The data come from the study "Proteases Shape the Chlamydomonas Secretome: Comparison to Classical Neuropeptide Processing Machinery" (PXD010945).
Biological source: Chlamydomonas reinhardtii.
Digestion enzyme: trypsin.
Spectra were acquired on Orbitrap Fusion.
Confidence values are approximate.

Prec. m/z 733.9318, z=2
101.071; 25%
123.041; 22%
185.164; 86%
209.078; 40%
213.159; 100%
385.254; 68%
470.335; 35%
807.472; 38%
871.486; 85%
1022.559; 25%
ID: LVLNGVEGQSPLIK
Posterior probability: 0.60
Observed mass: 1465.849 Da
Fragment ions: b2 = 213.159, a2 = 185.164, y8 = 871.486, y4 = 470.335, Q immonium = 101.071